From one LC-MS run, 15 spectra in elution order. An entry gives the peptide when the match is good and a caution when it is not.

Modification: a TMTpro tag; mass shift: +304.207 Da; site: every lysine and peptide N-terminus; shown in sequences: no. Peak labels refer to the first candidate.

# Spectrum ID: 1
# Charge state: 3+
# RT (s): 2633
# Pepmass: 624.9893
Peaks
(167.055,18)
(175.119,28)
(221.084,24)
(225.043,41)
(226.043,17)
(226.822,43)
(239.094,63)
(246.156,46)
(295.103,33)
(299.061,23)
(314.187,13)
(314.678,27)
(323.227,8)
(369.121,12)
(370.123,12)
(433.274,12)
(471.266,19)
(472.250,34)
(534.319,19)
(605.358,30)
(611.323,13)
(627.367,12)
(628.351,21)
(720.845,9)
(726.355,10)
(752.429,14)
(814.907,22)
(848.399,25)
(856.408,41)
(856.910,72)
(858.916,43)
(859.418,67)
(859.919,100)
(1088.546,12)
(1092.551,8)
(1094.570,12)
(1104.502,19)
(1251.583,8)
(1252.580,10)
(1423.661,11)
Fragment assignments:
175.119,y1 +R
246.156,y2 +A
472.250,y4 +PQ[+0.9840]
628.351,y5 +R
314.678,y5²⁺
720.845,y12²⁺
433.274,b1 +Q
534.319,b2 +T
605.358,b3 +A
752.429,b4 +F
611.323,y5-NH3
726.355,y6-NH3
1104.502,y9-NH3
1251.583,y10-NH3
1423.661,y12-NH3
1252.580,y10-NH3 M+1
Top candidate: QTAFSQYDRPQ[+0.9840]AR (strong)
PTMs: deamidation on Q11
Precursor error: +0.5 ppm
Bond coverage: 8 of 12
Measured neutral mass: 1871.946 Da

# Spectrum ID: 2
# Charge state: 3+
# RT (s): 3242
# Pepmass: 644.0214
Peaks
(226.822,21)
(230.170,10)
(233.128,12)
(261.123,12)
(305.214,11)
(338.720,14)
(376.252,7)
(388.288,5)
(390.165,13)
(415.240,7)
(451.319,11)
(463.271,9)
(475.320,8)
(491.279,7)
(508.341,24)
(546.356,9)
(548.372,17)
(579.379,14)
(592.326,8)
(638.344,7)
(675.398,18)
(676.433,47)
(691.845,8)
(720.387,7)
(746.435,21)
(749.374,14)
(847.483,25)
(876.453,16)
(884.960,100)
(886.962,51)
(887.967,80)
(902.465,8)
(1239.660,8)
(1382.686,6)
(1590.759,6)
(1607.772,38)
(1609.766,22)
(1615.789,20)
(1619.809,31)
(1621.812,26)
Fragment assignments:
451.319,y1 +K
548.372,y2 +P
1239.660,y9
720.387,y11²⁺ +TV
491.279,b2 +GE
592.326,b3 +T
1382.686,b11
638.344,parent-NH3³⁺
305.214,intact tag
Top candidate: GETVGQELAGNPK with a sodium ion in place of a proton (+21.982 Da) (unlocalised) (weak)
Measured neutral mass: 1929.042 Da

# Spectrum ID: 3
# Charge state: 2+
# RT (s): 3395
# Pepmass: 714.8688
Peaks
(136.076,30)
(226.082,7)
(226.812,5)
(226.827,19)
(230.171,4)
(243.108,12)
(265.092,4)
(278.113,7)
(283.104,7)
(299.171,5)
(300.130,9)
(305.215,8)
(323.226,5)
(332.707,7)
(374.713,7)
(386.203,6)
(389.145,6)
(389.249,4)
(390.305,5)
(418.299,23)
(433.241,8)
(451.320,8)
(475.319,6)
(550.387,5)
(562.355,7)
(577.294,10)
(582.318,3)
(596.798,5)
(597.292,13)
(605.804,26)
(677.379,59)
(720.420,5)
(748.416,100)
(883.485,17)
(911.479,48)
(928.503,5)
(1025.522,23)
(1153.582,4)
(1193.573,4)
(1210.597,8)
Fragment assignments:
418.299,b1 +I
475.319,b2 +G
562.355,b3 +S
677.379,b4 +D
748.416,b5 +A
911.479,b6 +Y
1025.522,b7 +N
1153.582,b8 +Q
1210.597,b9 +G
386.203,y4-H2O
1193.573,b9-NH3
390.305,a1
720.420,a5
883.485,a6
243.108,int NQ
278.113,int YN
299.171,int QGL
300.130,int NQG
136.076,imm Y
305.215,intact tag
Top candidate: IGSDAYNQGLS (very strong)
PTMs: only the fixed ones
Precursor error: +0.9 ppm
Bond coverage: 9 of 10
Measured neutral mass: 1427.723 Da
Peptide ends: one end was not made by the enzyme

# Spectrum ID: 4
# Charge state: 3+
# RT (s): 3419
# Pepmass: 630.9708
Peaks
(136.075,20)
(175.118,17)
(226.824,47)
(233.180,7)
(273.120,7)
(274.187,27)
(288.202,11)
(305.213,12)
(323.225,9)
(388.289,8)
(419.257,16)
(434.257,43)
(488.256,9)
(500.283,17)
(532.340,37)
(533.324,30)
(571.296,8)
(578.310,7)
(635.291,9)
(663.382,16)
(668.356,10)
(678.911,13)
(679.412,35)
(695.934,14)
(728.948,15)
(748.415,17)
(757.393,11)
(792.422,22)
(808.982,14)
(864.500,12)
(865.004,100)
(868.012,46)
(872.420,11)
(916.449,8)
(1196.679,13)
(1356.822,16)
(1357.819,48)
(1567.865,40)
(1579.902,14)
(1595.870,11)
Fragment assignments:
175.118,y1 +R
488.256,y4 +NAQ
635.291,y5 +M[+15.9949]
419.257,b1 +N
532.340,b2 +L
663.382,b3 +M
792.422,b4 +E
571.296,y5-CH4SO
757.393,y7-CH4SO
872.420,y8-CH4SO
136.075,imm Y
305.213,intact tag
Top candidate: NLMEYDSVM[+15.9949]NAQR (strong) or NLMEYDSVMNSQR (very weak)
The fragments do not clearly separate these candidates.
PTMs: oxidation on M9
Precursor error: -1.6 ppm
Bond coverage: 7 of 12
Taxon: Bdellovibrio bacteriovorus
Measured neutral mass: 1889.891 Da

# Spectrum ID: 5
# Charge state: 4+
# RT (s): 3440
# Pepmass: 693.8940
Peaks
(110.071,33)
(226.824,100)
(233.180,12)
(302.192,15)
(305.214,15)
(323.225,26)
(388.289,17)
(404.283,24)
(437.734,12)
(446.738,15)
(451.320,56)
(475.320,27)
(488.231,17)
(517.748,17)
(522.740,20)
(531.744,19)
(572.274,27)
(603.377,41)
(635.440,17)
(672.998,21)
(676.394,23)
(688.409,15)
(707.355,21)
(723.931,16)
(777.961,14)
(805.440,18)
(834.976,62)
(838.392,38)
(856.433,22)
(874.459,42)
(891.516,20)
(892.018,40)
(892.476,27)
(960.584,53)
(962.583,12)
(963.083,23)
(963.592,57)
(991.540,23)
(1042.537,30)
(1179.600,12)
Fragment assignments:
451.320,y1 +K
834.976,y9²⁺
891.516,y10²⁺ +I
404.283,b1 +V
475.320,b2 +A
603.377,b3 +Q
805.440,b5 +SD
892.476,b6 +S
991.540,b7 +V
676.394,y3-NH3
874.459,b6-H2O
305.214,intact tag
892.018,y10²⁺ M+1
Top candidate: VAQSDSVIN[+0.9840]GLKEENQK (strong) or VAQSDSVINGLKEENQ[+0.9840]K (very weak)
Positional isomers that this scan does not fully resolve.
PTMs: deamidation on N9
Precursor error: -0.6 ppm
Bond coverage: 8 of 16
Measured neutral mass: 2771.547 Da

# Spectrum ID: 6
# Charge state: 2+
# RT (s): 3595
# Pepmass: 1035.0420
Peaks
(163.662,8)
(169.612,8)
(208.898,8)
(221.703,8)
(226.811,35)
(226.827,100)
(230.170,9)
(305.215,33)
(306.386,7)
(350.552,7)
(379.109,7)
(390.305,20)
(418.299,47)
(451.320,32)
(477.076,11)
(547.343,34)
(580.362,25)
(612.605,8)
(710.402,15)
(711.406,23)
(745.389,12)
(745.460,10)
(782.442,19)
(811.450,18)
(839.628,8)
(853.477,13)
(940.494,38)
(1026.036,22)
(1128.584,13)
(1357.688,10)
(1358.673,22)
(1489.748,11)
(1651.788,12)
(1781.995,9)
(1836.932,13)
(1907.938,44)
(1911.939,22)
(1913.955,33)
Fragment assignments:
451.320,y1 +K
580.362,y2 +E
711.406,y3 +M
782.442,y4 +A
853.477,y5 +A
1358.673,y10
418.299,b1 +I
547.343,b2 +E
710.402,b3 +Y
811.450,b4 +T
940.494,b5 +E
1128.584,b7 +ST
1357.688,b10 +SAA
390.305,a1
1026.036,parent-NH3²⁺
305.215,intact tag
Top candidate: IEYTESTSAAMEK picked at isotope +1 (very strong)
PTMs: only the fixed ones
Bond coverage: 11 of 12
Measured neutral mass: 2068.069 Da (M+1 peak)

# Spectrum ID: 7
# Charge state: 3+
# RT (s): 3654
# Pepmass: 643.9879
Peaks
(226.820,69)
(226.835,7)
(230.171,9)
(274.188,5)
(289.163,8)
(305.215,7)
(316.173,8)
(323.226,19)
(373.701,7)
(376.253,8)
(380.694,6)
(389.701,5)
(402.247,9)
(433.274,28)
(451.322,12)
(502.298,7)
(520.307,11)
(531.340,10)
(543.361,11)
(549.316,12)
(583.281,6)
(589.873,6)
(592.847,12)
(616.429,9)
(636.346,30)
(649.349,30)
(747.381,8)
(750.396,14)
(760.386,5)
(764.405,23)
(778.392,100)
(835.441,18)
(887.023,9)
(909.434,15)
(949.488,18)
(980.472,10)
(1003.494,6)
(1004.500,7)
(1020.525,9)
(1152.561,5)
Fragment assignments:
289.163,y2 +NR
402.247,y3 +L
549.316,y4 +F
636.346,y5 +S
764.405,y6 +Q
835.441,y7 +A
949.488,y8 +N
1020.525,y9 +A
433.274,b1 +Q
520.307,b2 +S
649.349,b3 +E
778.392,b4 +E
909.434,b5 +M
980.472,b6 +A
747.381,y6-NH3
373.701,y6-H2O²⁺
1003.494,y9-NH3
502.298,b2-H2O
760.386,b4-H2O
750.396,a4
305.215,intact tag
1004.500,y9-NH3 M+1
Top candidate: QSEEMANAQSFLNR picked at isotope +1 (very strong)
PTMs: only the fixed ones
Bond coverage: 12 of 13
Measured neutral mass: 1928.942 Da (M+1 peak)

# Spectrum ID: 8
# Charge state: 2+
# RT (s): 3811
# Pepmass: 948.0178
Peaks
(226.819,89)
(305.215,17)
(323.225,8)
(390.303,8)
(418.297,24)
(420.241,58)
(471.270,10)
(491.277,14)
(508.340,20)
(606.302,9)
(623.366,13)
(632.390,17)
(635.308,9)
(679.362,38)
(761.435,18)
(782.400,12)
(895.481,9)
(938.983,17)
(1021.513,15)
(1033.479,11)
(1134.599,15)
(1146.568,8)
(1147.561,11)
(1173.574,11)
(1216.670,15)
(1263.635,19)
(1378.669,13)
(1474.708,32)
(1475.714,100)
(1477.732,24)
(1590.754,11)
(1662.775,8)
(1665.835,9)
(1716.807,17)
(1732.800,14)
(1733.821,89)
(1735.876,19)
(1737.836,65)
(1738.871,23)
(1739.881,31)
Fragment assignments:
471.270,y5
679.362,y7 +AH
1021.513,y11
1134.599,y12 +L
1263.635,y13 +E
1378.669,y14 +D
1477.732,y15 +V
418.297,b1 +I
632.390,b3 +VD
761.435,b4 +E
1216.670,b9
390.303,a1
305.215,intact tag
Top candidate: IVDELGVADAHPAGAR (strong)
PTMs: only the fixed ones
Precursor error: -1.2 ppm
Bond coverage: 7 of 15
Taxon: Bdellovibrio bacteriovorus
Measured neutral mass: 1894.021 Da

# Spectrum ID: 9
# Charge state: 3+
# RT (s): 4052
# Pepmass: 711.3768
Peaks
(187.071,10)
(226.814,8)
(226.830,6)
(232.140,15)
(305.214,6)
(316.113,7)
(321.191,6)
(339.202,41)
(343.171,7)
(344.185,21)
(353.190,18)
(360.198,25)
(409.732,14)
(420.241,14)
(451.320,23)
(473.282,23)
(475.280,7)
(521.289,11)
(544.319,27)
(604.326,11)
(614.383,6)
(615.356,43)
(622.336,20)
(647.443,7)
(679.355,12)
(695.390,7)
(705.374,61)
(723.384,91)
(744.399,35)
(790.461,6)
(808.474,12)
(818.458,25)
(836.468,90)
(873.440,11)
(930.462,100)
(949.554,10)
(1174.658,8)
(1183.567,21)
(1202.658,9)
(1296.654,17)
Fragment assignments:
232.140,y2 +GR
360.198,y3 +Q
473.282,y4 +I
544.319,y5 +A
615.356,y6 +A
744.399,y7 +E
873.440,y8 +E
930.462,y9 +G
1183.567,y12 +D[-18.0106]GV
1296.654,y13 +I
705.374,y14²⁺ +I
420.241,b1 +D
521.289,b2 +T
622.336,b3 +T
723.384,b4 +T
836.468,b5 +I
949.554,b6 +I
1202.658,b9 +D[-18.0106]GV
343.171,y3-NH3
604.326,b3-H2O
818.458,b5-H2O
695.390,a4
808.474,a5
1174.658,a9
187.071,int GE
316.113,int GEE
305.214,intact tag
Top candidate: DTTTIID[-18.0106]GVGEEAAIQGR (strong)
PTMs: dehydration on D7
Precursor error: +0.2 ppm
Bond coverage: 14 of 17
Measured neutral mass: 2131.109 Da

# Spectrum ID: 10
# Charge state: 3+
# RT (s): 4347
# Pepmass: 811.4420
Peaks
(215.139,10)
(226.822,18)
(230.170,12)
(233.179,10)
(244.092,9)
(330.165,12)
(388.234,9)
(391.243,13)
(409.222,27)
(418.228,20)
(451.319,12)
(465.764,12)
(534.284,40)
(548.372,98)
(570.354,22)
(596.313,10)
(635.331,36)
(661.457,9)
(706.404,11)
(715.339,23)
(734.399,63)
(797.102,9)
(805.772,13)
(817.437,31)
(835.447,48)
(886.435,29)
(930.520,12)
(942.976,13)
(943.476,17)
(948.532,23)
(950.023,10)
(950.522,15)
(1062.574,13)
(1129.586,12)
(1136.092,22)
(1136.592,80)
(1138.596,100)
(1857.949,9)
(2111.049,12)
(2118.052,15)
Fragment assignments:
451.319,y1 +K
548.372,y2 +P
661.457,y3 +I
950.023,y14²⁺
534.284,b3 +GGD
635.331,b4 +T
734.399,b5 +V
835.447,b6 +T
948.532,b7 +L
1062.574,b8 +N
817.437,b6-H2O
930.520,b7-H2O
706.404,a5
805.772,parent-NH3³⁺
215.139,int TL
244.092,int NE
950.522,y14²⁺ M+1
Top candidate: GGDTVTLNETDLTQIPK with a sodium ion in place of a proton (+21.982 Da); the site is not settled (strong)
Measured neutral mass: 2431.304 Da

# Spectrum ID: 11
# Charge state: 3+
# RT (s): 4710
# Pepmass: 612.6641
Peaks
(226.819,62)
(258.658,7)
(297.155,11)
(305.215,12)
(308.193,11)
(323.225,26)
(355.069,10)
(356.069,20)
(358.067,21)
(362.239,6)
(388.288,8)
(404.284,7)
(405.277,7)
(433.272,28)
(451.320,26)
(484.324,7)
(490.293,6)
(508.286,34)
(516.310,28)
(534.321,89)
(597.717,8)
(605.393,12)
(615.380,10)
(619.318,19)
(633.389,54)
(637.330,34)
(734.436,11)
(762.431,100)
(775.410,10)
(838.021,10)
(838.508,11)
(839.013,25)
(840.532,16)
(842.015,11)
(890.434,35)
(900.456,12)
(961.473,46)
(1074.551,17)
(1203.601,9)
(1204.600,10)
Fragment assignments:
508.286,y4
637.330,y5 +E
890.434,y8 +D[-18.0106]GV
961.473,y9 +A
1074.551,y10 +L
1203.601,y11 +E
362.239,b1 +G
433.272,b2 +A
534.321,b3 +T
633.389,b4 +V
762.431,b5 +E
619.318,y5-H2O
775.410,y7-H2O
516.310,b3-H2O
615.380,b4-H2O
405.277,a2
605.393,a4
734.436,a5
305.215,intact tag
1204.600,y11 M+1
Top candidate: GATVELAD[-18.0106]GVEGYLR (weak) or GATVELADGVE[-18.0106]GYLR (very weak)
Positional isomers that this scan does not fully resolve.
Measured neutral mass: 1834.970 Da

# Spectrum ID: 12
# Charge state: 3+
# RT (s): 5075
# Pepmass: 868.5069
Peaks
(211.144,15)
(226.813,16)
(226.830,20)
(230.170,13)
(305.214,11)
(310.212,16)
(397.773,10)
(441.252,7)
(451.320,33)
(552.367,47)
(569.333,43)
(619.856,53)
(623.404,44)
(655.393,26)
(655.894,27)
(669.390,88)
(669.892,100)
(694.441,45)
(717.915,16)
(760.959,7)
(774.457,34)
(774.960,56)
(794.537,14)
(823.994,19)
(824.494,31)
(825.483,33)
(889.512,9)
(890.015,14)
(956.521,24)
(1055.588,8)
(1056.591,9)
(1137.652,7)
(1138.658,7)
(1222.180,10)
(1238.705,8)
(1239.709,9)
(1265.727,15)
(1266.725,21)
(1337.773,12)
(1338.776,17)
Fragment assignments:
451.320,y1 +K
552.367,y2 +T
623.404,y3 +A
694.441,y4 +A
825.483,y5 +M
956.521,y6 +M
1055.588,y7 +V
1265.727,y9 +PL
794.537,b2 +GK
397.773,b2²⁺
1137.652,b5 +PMD
569.333,b5²⁺
1238.705,b6 +T
619.856,b6²⁺
1337.773,b7 +V
669.390,b7²⁺
717.915,b8²⁺ +P
774.457,b9²⁺ +L
823.994,b10²⁺ +V
889.512,b11²⁺ +M
211.144,int PL
310.212,int VPL
441.252,int PLVM
305.214,intact tag
669.892,b7²⁺ M+1
774.960,b9²⁺ M+1
824.494,b10²⁺ M+1
890.015,b11²⁺ M+1
1056.591,y7 M+1
1138.658,b5 M+1
1239.709,b6 M+1
1266.725,y9 M+1
1338.776,b7 M+1
Top candidate: GKPMDTVPLVMMAATK picked at isotope +1 (very strong)
PTMs: only the fixed ones
Bond coverage: 12 of 15
Measured neutral mass: 2602.499 Da (M+1 peak)

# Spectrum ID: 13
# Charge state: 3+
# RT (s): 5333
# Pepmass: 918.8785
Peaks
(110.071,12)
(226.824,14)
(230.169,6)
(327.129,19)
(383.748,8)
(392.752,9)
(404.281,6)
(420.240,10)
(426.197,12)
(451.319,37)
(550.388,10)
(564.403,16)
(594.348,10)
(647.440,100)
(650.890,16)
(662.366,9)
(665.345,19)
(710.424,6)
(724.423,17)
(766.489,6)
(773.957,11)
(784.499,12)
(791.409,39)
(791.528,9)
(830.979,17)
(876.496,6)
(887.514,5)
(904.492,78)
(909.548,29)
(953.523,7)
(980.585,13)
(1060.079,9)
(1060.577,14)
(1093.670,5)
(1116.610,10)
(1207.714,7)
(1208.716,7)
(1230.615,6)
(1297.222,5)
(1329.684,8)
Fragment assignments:
909.548,y9
980.585,y10 +A
1093.670,y11 +I
1207.714,y12 +N
594.348,b5²⁺
650.890,b6²⁺ +L
724.423,b7²⁺ +F
773.957,b8²⁺ +V
830.979,b9²⁺ +N
887.514,b10²⁺ +I
1208.716,y12 M+1
Top candidate: KETYGLFVNIAPGVTGLLPR picked at isotope +1 (strong)
PTMs: only the fixed ones
Bond coverage: 7 of 19
Taxon: Bdellovibrio bacteriovorus
Measured neutral mass: 2753.614 Da (M+1 peak)

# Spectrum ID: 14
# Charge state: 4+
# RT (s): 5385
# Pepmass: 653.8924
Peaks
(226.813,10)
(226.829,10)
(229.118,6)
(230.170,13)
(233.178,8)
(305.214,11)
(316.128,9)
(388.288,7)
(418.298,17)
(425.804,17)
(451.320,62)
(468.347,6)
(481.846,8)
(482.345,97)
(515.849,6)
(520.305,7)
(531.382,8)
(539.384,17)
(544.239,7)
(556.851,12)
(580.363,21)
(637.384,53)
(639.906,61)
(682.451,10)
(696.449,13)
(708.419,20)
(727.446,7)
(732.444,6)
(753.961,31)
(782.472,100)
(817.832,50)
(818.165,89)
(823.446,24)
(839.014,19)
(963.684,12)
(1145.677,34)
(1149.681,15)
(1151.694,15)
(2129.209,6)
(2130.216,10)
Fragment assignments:
451.320,y1 +K
580.363,y2 +E
637.384,y3 +G
708.419,y4 +A
823.446,y5 +D
425.804,b2²⁺ +KL
963.684,b3 +L
482.345,b3²⁺
639.906,b5²⁺ +PW[+31.9898]
696.449,b6²⁺ +I
753.961,b7²⁺ +D
782.472,b8²⁺ +G
839.014,b9²⁺ +L
229.118,int ID
316.128,int PW[+31.9898]
544.239,int PW[+31.9898]ID
305.214,intact tag
Top candidate: KLLPW[+31.9898]IDGLLDAGEK (strong)
PTMs: dioxidation on W5
Precursor error: -0.1 ppm
Bond coverage: 12 of 14
Measured neutral mass: 2611.540 Da

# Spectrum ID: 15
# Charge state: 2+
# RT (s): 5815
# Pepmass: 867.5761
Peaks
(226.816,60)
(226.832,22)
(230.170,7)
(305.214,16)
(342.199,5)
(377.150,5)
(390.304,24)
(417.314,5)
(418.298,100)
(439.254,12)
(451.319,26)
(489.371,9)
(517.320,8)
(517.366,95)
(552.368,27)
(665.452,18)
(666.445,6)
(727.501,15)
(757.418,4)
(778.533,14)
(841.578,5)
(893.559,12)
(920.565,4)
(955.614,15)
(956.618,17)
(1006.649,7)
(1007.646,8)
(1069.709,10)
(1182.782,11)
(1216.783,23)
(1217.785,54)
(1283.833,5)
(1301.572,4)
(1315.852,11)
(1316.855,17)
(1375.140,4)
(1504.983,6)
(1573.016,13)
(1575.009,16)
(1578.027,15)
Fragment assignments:
451.319,y1 +K
552.368,y2 +T
665.452,y3 +L
778.533,y4 +L
893.559,y5 +D
1006.649,y6 +L
1216.783,y8 +PI
1315.852,y9 +V
418.298,b1 +I
517.366,b2 +V
727.501,b4 +PI
955.614,b6 +LD
390.304,a1
489.371,a2
342.199,int ILD
439.254,int PILD
305.214,intact tag
956.618,b6 M+1
1007.646,y6 M+1
1217.785,y8 M+1
1316.855,y9 M+1
Top candidate: IVPILDLLTK picked at isotope +1 (very strong)
PTMs: only the fixed ones
Bond coverage: 8 of 9
Taxon: Bdellovibrio bacteriovorus
Measured neutral mass: 1733.138 Da (M+1 peak)

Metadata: The protein sample was treated with trypsin for digestion. Instrument: Orbitrap Fusion Lumos.